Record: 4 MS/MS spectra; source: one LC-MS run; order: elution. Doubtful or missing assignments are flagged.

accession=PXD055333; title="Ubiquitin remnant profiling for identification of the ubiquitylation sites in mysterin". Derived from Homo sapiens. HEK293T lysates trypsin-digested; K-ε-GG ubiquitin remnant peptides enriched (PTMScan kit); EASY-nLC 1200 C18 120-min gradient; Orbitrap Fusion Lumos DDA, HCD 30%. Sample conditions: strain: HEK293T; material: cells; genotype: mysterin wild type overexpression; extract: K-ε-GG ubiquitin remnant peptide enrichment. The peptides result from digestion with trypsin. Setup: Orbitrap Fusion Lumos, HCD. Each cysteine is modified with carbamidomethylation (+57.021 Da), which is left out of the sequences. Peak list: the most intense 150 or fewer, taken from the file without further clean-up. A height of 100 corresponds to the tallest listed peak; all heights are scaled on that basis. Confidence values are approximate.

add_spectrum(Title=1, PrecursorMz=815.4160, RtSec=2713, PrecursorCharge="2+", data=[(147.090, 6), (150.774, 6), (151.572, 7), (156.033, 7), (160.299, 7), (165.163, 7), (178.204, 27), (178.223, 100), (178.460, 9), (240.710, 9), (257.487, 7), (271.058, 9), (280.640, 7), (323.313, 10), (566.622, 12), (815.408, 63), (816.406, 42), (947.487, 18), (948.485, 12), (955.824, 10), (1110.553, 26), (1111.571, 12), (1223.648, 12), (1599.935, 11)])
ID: YATALYSAASK[+114.0429]QNK
Match confidence: 45%
Alternatives: YATALYSAASKQNK[+114.0429] (15%)
Assignments, taking the likeliest candidate:
  947.487 y8
  948.485 y8 iso1
  1110.553 y9
  1223.648 y10

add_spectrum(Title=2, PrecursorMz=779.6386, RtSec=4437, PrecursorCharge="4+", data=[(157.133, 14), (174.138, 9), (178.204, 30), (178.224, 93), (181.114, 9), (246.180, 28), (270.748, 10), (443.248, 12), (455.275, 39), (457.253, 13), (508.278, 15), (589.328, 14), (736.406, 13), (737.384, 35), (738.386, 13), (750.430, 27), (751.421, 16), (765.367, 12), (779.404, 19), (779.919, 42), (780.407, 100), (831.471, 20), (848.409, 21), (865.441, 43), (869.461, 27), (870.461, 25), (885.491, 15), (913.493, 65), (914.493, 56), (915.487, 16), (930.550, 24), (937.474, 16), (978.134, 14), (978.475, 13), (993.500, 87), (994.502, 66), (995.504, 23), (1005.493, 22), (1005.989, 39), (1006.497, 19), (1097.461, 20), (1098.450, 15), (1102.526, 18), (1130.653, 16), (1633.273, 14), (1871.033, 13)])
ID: ALNRPPTYPTK[+114.0429]YFGCELGAQTQFDVK
Match confidence: 90%
Alternatives: none found
Precursor error: +0.6 ppm
Assignments:
  157.133 a2
  246.180 y2
  455.275 b4
  457.253 b8(2+)
  508.278 y4
  737.384 y6
  738.386 y6 iso1
  750.430 b7
  848.409 y7-17
  865.441 y7
  885.491 a8
  913.493 b8
  914.493 b8 iso1
  993.500 y9
  994.502 y9 iso1
  995.504 y9 iso2
  1005.493 b16(2+)
  1005.989 b16(2+) iso1
  1006.497 b16(2+) iso2

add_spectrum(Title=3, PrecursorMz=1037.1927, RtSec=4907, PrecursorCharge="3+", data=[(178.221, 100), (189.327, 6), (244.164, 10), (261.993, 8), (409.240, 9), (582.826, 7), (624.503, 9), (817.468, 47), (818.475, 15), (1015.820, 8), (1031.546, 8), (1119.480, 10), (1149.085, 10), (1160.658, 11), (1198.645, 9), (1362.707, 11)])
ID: EAAENSLVAYK[+114.0429]AASDIAMTELPPTHPIR
Match confidence: 60%
Alternatives: none found
Assignments:
  409.240 y7(2+)
  817.468 y7
  818.475 y7 iso1
  1031.546 y18(2+)
  1160.658 y10
  1362.707 y12

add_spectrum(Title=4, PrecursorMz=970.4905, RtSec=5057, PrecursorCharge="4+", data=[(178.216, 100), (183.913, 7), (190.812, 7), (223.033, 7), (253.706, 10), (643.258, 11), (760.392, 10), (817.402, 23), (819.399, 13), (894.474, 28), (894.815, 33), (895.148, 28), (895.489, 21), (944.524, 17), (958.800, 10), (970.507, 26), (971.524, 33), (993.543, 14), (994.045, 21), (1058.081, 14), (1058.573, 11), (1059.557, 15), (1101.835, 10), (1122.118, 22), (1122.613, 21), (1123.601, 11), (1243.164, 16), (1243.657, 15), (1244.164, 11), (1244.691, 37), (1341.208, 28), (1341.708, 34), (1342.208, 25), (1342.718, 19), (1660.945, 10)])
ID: GQEEYVLSYEPVNQQEVNYTRPVIILGPMK[+114.0429]DR
Match confidence: 60%
Alternatives: none found
Assignments:
  760.392 y5
  817.402 y6
  819.399 b7
  894.474 y22(3+)
  894.815 y22(3+) iso1
  895.148 y22(3+) iso2
  895.489 y22(3+) iso3
  993.543 y16(2+)
  994.045 y16(2+) iso1
  1058.081 y17(2+)
  1058.573 y17(2+) iso1
  1122.118 y18(2+)
  1122.613 y18(2+) iso1
  1243.164 y20(2+)
  1243.657 y20(2+) iso1
  1244.164 y20(2+) iso2
  1341.208 y22(2+)
  1341.708 y22(2+) iso1
  1342.208 y22(2+) iso2
  1342.718 y22(2+) iso3